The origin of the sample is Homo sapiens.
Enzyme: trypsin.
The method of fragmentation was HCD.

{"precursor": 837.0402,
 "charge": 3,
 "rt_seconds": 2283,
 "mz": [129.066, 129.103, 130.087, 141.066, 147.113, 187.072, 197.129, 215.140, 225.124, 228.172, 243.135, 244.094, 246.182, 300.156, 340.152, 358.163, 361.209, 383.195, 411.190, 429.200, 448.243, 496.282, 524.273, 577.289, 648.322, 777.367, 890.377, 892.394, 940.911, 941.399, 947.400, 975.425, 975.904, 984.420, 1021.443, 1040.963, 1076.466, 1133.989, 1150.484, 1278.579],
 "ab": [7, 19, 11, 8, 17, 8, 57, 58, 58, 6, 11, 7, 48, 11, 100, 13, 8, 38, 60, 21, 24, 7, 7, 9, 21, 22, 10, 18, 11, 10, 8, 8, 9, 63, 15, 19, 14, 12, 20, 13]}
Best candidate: ELDAISTNEEEKEEN[Deamidated]EAESDVK
How sure: 0.99
PTMs: deamidation on N15
Formula: C101H161N25O49
Calculated mass: 2508.0875 Da
Precursor mass error: +4.5 ppm
Share of listed intensity explained: 82%
Protein match: DNA primase small subunit (PRIM1, P49642)
Position in protein: 356-377
Order taken from the database: E1-L2, N8-E11
Fragment annotation: 129.103 y1-H2O, 130.087 y1-NH3, 147.113 y1, 187.072 int(DA), 215.140 a2, 225.124 b2-H2O, 228.172 y2-H2O, 243.135 b2, 244.094 int(NE), 246.182 y2, 300.156 int(LDA), 340.152 b3-H2O, 358.163 b3, 361.209 y3, 411.190 b4-H2O, 429.200 b4, 448.243 y4, 524.273 b5-H2O, 577.289 y5, 648.322 y6, 777.367 y7, 890.377 y15^2, 892.394 y8, 940.911 y16^2, 975.904 y17-NH3^2, 984.420 y17^2, 1021.443 y9, 1040.963 y18^2, 1133.989 y20^2, 1150.484 y10, 1278.579 y11